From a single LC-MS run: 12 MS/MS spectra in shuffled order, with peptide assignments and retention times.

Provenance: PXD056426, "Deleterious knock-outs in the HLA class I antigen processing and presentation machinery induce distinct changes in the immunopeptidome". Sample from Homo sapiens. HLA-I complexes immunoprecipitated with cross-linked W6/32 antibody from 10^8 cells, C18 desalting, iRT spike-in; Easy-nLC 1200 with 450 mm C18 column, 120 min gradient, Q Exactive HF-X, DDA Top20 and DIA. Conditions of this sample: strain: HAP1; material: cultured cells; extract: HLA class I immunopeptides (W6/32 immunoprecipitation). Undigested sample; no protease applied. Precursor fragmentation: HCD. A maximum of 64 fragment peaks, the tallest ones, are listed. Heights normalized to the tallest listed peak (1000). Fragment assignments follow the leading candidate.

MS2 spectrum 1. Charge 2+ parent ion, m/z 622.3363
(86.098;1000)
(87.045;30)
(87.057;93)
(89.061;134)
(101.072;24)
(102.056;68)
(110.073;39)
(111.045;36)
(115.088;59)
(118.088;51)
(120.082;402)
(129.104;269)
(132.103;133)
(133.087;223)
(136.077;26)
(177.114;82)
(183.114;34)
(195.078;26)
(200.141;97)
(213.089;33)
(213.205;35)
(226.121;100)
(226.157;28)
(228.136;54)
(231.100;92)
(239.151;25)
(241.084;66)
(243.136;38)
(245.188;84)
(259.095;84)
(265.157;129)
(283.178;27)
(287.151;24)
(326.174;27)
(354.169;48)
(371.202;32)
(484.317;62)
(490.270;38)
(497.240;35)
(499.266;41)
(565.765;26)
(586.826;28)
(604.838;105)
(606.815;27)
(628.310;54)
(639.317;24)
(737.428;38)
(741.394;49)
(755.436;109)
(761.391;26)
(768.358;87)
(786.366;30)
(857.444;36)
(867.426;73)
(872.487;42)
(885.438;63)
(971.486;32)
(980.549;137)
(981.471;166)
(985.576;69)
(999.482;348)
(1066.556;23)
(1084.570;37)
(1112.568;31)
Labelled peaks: y1 +L = 132.103, y2 +I = 245.188, y7 = 872.487, y8 +I = 985.576, b2 +EE = 259.095, b6 = 786.366, b7 +V = 885.438, b8 +N = 999.482, b9 +I = 1112.568, b2-H2O = 241.084, b3-H2O = 354.169, b5-H2O = 639.317, b6-H2O = 768.358, b7-H2O = 867.426, b8-H2O = 981.471, a1 = 102.056, a2 = 231.100, a7 = 857.444, a8 = 971.486, a9 = 1084.570, int NI-CO = 200.141, int NI = 228.136, int EI = 243.136, int REVN = 499.266, immonium L/I = 86.098, immonium N = 87.057
Peptide call: EEIEREVNIL (confidence 99%)
Probably mixed in: KLLEPSSPQFV/2 at m/z 622.86, with y1 = 118.088, y2 = 265.157, b4 = 484.317, y4 = 490.270, b7 = 755.436, y7 = 761.391, b9 = 980.549
tR = 76.0 min

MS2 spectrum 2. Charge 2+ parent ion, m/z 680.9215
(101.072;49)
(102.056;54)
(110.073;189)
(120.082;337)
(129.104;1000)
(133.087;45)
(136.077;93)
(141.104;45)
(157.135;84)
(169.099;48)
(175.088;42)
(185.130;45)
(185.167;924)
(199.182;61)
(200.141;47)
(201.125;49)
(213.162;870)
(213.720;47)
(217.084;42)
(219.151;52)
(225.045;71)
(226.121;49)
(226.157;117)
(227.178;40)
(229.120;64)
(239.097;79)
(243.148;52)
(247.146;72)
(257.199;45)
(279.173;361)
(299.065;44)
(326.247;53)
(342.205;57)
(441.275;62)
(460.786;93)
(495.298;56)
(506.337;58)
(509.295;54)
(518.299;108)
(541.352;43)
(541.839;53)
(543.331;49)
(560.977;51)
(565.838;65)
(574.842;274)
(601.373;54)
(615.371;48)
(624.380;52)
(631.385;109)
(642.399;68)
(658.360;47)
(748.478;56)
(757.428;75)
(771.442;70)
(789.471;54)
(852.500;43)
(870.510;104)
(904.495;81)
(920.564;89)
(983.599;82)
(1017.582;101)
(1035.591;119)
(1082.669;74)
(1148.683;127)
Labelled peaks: y2 +FL = 279.173, y4 +KV = 506.337, y6 +NK = 748.478, y8 +TA = 920.564, y8++ = 460.786, y9 +D = 1035.591, y9++ = 518.299, y10 +L = 1148.683, y10++ = 574.842, y11++ +L = 631.385, b2 +VL = 213.162, b3 +L = 326.247, b4 +D = 441.275, b9 = 983.599, b10 +V = 1082.669, b10++ = 541.839, b11++ +F = 615.371, y9-H2O = 1017.582, y9-H2O++ = 509.295, y10-H2O++ = 565.838, a2 = 185.167, int LL-CO = 199.182, int LD-CO = 201.125, int DT = 217.084, int VF-CO = 219.151, int LL = 227.178, int LD = 229.120, int NK = 243.148, int VF = 247.146, int KK = 257.199, int LLD = 342.205, immonium F = 120.082
Peptide call: VLLDTANKKVFL (confidence 99%)
tR = 77.4 min

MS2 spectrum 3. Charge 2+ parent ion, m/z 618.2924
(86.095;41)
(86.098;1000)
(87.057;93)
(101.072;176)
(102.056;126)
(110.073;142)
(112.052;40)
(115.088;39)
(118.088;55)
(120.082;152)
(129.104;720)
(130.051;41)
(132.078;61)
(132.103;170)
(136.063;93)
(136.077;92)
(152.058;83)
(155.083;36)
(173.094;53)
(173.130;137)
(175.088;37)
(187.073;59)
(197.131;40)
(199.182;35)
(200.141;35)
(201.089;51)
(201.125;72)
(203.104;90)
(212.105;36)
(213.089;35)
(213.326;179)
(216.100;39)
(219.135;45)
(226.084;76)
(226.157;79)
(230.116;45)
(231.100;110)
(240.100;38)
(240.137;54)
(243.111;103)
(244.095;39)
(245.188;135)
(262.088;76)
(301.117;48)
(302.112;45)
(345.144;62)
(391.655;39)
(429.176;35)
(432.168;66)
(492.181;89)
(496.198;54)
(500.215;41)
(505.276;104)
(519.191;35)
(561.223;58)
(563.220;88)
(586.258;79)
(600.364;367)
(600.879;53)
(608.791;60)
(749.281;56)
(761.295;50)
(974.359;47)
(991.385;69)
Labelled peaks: y1 +L = 132.103, y2 +L = 245.188, b2 +TE = 231.100, b3 +N = 345.144, b4 +M[+15.9949] = 492.181, b5 +A = 563.220, b7 +GE = 749.281, b9 +NQ = 991.385, b2-H2O = 213.089, b9-NH3 = 974.359, a2 = 203.104, int GEN = 301.117, int GENQ = 429.176, immonium L/I = 86.098, immonium N = 87.057, immonium Q = 101.072, immonium E = 102.056
Peptide call: TENM[+15.9949]AGENQLL (confidence 90%)
tR = 61.4 min

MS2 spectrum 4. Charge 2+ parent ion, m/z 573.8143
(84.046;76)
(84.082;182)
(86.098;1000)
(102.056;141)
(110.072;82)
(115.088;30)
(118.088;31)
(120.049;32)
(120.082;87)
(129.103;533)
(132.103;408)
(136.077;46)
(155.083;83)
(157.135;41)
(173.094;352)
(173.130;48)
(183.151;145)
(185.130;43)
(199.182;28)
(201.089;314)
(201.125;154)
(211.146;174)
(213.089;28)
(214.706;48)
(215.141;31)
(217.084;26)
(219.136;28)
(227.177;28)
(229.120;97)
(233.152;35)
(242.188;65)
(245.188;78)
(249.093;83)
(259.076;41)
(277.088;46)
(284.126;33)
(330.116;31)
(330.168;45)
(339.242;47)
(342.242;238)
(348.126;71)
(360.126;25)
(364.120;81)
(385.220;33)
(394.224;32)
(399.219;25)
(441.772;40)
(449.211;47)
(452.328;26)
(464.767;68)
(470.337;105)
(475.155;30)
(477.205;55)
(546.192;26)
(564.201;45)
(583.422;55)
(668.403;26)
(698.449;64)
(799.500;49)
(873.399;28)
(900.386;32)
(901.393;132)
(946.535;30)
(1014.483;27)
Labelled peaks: y1 +L = 132.103, y2 +I = 245.188, y3 +P = 342.242, y4 +K = 470.337, y5 +I = 583.422, y6 +D = 698.449, y7 +T = 799.500, y8 +M[+15.9949] = 946.535, b2 +AE = 201.089, b3 +M[+15.9949] = 348.126, b5 +TD = 564.201, y2-H2O = 227.177, y4-H2O = 452.328, y8-H2O++ = 464.767, b3-CH4SO = 284.126, b3-H2O = 330.116, b5-H2O = 546.192, a2 = 173.094, int PI-CO = 183.151, int DI-CO = 201.125, int PI = 211.146, int TD = 217.084, int DI = 229.120, int IK = 242.188, int M[+15.9949]T = 249.093, int EM[+15.9949]-H2O = 259.076, int EM[+15.9949] = 277.088, int TDI = 330.168, int IKP = 339.242, int M[+15.9949]TD = 364.120, int M[+15.9949]TDI = 477.205, immonium E-H2O = 84.046, immonium K-NH3 = 84.082, immonium L/I = 86.098, immonium E = 102.056
Peptide call: AEM[+15.9949]TDIKPIL (confidence 99%)
tR = 71.0 min

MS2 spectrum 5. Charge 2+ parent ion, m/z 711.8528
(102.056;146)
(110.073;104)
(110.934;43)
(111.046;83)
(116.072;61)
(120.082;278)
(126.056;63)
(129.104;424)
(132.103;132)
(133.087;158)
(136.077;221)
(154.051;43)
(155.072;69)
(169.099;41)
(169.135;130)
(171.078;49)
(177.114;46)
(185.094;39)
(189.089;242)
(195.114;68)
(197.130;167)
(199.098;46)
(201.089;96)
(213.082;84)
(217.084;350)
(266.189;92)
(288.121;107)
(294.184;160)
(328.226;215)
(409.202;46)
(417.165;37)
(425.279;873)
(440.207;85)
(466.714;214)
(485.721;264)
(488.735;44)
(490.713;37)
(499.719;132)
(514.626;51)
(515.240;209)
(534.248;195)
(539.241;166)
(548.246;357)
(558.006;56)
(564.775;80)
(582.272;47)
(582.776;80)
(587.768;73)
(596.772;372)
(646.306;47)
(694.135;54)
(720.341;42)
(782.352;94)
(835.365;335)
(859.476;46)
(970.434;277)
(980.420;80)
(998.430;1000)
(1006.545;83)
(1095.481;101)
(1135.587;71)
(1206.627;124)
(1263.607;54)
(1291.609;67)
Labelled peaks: y1 +L = 132.103, y3 +PV = 328.226, y4 +P = 425.279, y7 +RDY = 859.476, y8 +F = 1006.545, y9 +E = 1135.587, y10 +A = 1206.627, b2 +SE = 217.084, b3 +A = 288.121, b4 +E = 417.165, b6 +FR = 720.341, b7 +D = 835.365, b8 +Y = 998.430, b8++ = 499.719, b9 +P = 1095.481, b9++ = 548.246, b10++ +P = 596.772, b11 +V = 1291.609, b11++ = 646.306, b8-H2O = 980.420, b8-H2O++ = 490.713, b9-H2O++ = 539.241, b10-H2O++ = 587.768, a2 = 189.089, a8 = 970.434, a11 = 1263.607, int PV-CO = 169.135, int PP = 195.114, int PV = 197.130, int EA = 201.089, int PPV = 294.184, int FRDY = 582.272, immonium E = 102.056, immonium F = 120.082, immonium Y = 136.077
Peptide call: SEAEFRDYPPVL (confidence 90%)
tR = 84.2 min

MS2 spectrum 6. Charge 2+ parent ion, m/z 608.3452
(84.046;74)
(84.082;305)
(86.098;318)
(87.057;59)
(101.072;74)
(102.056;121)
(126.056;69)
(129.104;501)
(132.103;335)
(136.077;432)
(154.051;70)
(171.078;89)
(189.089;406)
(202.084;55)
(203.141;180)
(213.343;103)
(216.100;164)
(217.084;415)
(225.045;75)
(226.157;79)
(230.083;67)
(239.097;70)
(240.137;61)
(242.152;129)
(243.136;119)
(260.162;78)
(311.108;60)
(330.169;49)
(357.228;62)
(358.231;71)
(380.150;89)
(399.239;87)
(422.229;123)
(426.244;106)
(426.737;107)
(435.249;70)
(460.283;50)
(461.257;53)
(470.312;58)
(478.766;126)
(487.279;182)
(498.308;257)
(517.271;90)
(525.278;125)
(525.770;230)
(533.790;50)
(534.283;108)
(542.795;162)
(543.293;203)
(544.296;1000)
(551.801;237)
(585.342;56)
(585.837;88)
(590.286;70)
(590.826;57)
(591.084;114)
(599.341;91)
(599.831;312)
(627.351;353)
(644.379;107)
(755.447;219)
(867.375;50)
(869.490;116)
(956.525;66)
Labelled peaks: y1 +L = 132.103, y2 +Q = 260.162, b3 +REL = 399.239, b4 +V = 498.308, b5 +E = 627.351, b6 +K = 755.447, b7 +N = 869.490, b7++ = 435.249, b8 +S = 956.525, b8++ = 478.766, b9++ +Q = 542.795, y2-H2O = 242.152, y2-NH3 = 243.136, y3-NH3 = 330.169, b7-H2O++ = 426.244, b7-NH3++ = 426.737, b9-H2O++ = 533.790, b9-NH3++ = 534.283, a4 = 470.312, p-H2O++ = 599.341, p-NH3++ = 599.831, immonium E-H2O = 84.046, immonium K-NH3 = 84.082, immonium L/I = 86.098, immonium N = 87.057, immonium Q = 101.072, immonium E = 102.056, b9++ M+1 = 543.293
Peptide call: RELVEKNSQL (confidence 99%)
tR = 35.5 min

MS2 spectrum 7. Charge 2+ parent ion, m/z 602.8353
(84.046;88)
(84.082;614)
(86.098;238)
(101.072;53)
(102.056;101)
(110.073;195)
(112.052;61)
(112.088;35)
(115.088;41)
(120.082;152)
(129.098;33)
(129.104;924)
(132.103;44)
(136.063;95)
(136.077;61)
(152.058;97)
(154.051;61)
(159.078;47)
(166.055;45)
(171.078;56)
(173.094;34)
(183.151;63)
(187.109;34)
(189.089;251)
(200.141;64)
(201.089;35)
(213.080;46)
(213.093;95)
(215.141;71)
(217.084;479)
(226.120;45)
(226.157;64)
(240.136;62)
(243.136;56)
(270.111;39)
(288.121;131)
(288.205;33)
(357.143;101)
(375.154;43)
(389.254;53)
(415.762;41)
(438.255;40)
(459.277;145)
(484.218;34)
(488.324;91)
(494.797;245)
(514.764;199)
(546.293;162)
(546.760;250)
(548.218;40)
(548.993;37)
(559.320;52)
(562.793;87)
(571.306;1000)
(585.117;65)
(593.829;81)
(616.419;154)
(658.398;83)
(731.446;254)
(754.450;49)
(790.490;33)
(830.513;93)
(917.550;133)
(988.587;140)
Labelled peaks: y1 +L = 132.103, y2 +R = 288.205, y3 +T = 389.254, y4 +V = 488.324, y5 +K = 616.419, y6 +D = 731.446, y7 +V = 830.513, y7++ = 415.762, y8 +S = 917.550, y8++ = 459.277, y9 +A = 988.587, y9++ = 494.797, y10++ +E = 559.320, b2 +SE = 217.084, b3 +A = 288.121, b4 +S = 375.154, b3-H2O = 270.111, b4-H2O = 357.143, a2 = 189.089, p-H2O++ = 593.829, immonium E-H2O = 84.046, immonium K-NH3 = 84.082, immonium L/I = 86.098, immonium E = 102.056, immonium R-NH3 = 112.088
Peptide call: SEASVDKVTRL (confidence 99%)
tR = 45.6 min

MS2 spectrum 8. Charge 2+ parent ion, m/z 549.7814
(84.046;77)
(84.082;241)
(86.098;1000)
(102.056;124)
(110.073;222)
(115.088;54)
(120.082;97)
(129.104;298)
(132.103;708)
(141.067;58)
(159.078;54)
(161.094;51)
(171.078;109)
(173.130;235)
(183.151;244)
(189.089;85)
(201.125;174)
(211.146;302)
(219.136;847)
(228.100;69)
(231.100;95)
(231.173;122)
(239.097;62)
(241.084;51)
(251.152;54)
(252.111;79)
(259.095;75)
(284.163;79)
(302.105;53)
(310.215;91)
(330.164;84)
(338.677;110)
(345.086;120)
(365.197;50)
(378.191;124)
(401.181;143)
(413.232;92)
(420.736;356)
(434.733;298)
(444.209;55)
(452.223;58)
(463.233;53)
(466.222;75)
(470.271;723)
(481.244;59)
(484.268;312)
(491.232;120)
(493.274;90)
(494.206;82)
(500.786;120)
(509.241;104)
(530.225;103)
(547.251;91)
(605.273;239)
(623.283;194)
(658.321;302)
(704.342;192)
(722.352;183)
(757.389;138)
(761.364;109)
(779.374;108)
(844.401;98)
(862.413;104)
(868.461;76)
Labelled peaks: y1 +L = 132.103, y2 +S = 219.136, y8++ = 420.736, b2 +EE = 259.095, b4 +IH = 509.241, b5 +N = 623.283, b6 +V = 722.352, b7 +G = 779.374, y2-H2O = 201.125, b2-H2O = 241.084, b4-H2O = 491.232, b5-H2O = 605.273, b6-H2O = 704.342, b7-H2O = 761.364, b8-H2O = 862.413, a1 = 102.056, a2 = 231.100, a4 = 481.244, int GT-H2O = 141.067, int GT = 159.078, int TS-CO = 161.094, int TS-H2O = 171.078, int TS = 189.089, int IH = 251.152, int HN = 252.111, int IHN = 365.197, immonium E-H2O = 84.046, immonium L/I = 86.098, immonium H = 110.073
Peptide call: EEIHNVGTSL (confidence 99%)
tR = 52.7 min

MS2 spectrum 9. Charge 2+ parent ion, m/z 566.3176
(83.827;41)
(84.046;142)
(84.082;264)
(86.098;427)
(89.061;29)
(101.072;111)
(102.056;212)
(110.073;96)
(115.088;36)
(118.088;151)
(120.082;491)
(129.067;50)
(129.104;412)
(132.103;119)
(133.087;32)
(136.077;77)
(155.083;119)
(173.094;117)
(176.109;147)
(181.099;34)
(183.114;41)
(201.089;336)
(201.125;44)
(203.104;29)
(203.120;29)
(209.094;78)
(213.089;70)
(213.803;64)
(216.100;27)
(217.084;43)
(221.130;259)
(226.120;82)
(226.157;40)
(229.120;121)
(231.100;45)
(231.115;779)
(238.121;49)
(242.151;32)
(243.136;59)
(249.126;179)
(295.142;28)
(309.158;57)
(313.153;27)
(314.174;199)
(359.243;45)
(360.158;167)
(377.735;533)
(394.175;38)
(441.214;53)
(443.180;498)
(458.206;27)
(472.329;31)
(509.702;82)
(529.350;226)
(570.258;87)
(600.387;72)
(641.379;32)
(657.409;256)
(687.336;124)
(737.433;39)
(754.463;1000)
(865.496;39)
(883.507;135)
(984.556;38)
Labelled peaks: y1 +L = 132.103, y3 +RA = 359.243, y4 +L = 472.329, y5 +G = 529.350, y6 +A = 600.387, y7 +G = 657.409, y8 +P = 754.463, y8++ = 377.735, y9 +E = 883.507, y10 +T = 984.556, b2 +FT = 249.126, y8-NH3 = 737.433, y9-H2O = 865.496, b2-H2O = 231.115, b3-H2O = 360.158, a2 = 221.130, int GA-CO = 101.072, int GA = 129.067, int PG = 155.083, int TE-CO = 203.104, int TE-H2O = 213.089, int PGA = 226.120, int TE = 231.100, int AGL = 242.151, immonium E-H2O = 84.046, immonium L/I = 86.098, immonium E = 102.056, immonium F = 120.082
Peptide call: FTEPGAGLRAL (confidence 99%)
tR = 74.1 min

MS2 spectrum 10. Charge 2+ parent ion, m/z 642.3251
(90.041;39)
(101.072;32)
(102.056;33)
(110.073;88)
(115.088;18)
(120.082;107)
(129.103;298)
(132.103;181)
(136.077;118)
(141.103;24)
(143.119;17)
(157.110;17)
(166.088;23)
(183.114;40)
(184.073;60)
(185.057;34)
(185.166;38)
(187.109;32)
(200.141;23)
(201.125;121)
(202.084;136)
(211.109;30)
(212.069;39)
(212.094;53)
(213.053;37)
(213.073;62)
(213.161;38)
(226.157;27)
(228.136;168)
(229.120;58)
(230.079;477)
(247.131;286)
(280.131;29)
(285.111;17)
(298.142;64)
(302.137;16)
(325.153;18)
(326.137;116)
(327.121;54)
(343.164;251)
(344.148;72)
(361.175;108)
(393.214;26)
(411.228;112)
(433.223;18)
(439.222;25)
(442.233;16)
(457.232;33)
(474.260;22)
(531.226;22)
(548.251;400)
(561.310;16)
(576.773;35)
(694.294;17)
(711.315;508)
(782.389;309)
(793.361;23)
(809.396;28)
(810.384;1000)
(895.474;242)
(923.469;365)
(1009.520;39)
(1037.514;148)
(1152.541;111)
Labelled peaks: y1 +L = 132.103, y2 +D = 247.131, y3 +N = 361.175, y4 +I = 474.260, b3 +REF = 433.223, b4 +D = 548.251, b5 +Y = 711.315, b6 +V = 810.384, b7 +I = 923.469, b8 +N = 1037.514, b9 +D = 1152.541, b9++ = 576.773, y2-H2O = 229.120, y3-H2O = 343.164, y3-NH3 = 344.148, y4-NH3 = 457.232, b4-NH3 = 531.226, b5-NH3 = 694.294, b6-NH3 = 793.361, a6 = 782.389, a7 = 895.474, a8 = 1009.520, int VI-CO = 185.166, int IN-CO = 200.141, int ND-CO = 202.084, int VI = 213.161, int IN = 228.136, int ND = 230.079, int VIND = 442.233, immonium E = 102.056, immonium F = 120.082, immonium Y = 136.077
Peptide call: REFDYVINDL (confidence 99%)
tR = 90.1 min

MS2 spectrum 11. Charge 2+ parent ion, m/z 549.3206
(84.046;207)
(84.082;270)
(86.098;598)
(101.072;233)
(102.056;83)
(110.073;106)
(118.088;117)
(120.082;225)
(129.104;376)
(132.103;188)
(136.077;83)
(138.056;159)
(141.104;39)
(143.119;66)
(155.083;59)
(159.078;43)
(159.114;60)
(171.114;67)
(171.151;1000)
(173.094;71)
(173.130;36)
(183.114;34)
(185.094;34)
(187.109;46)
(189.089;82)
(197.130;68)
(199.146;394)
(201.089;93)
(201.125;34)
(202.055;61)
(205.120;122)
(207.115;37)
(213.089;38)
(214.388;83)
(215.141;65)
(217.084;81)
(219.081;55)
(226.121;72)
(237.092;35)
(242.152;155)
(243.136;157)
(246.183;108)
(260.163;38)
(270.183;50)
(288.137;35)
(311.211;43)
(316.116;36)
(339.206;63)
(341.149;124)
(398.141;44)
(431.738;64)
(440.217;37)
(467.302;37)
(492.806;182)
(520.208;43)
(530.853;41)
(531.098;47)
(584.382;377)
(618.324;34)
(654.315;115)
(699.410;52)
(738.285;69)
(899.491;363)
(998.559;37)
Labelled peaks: y1 +V = 118.088, y2 +K = 246.183, y6 = 584.382, y7 +D = 699.410, y9 +AE = 899.491, y10 +V = 998.559, b2 +VV = 199.146, b3 +A = 270.183, a2 = 171.151, int PAG = 226.121, int AGL = 242.152, int AED = 316.116, int PAGL = 339.206, int DPAG = 341.149, int PAGLK = 467.302, immonium E-H2O = 84.046, immonium K-NH3 = 84.082, immonium L/I = 86.098, immonium E = 102.056
Peptide call: VVAEDPAGLKV (confidence 99%)
tR = 65.7 min

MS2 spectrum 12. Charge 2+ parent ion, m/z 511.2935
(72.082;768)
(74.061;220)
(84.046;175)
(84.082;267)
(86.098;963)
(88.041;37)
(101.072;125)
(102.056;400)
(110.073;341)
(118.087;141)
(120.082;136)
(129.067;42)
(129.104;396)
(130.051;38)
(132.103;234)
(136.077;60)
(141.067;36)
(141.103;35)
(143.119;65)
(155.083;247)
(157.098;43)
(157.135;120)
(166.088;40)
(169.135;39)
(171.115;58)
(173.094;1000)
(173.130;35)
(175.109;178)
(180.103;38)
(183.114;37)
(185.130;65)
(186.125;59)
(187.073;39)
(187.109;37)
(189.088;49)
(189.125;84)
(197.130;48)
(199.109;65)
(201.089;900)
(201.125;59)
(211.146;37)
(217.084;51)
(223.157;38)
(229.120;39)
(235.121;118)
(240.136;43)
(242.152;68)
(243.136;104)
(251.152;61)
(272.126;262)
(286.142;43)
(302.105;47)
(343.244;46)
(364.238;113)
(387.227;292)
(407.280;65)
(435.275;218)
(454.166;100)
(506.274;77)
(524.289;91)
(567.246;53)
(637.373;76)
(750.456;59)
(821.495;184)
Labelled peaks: y1 +L = 132.103, y2 +G = 189.125, y4 +PT = 387.227, y5 +H = 524.289, y6 +I = 637.373, y7 +L = 750.456, y8 +A = 821.495, b2 +AE = 201.089, b3 +A = 272.126, y2-H2O = 171.115, y5-H2O = 506.274, a2 = 173.094, int AL-CO = 157.135, int AL = 185.130, int PT = 199.109, int IH-CO = 223.157, int HP = 235.121, int IH = 251.152, int LIH = 364.238, int ALIH = 435.275, immonium T = 74.061, immonium E-H2O = 84.046, immonium L/I = 86.098, immonium E = 102.056, immonium H = 110.073
Peptide call: AEALIHPTGL (confidence 99%)
tR = 71.1 min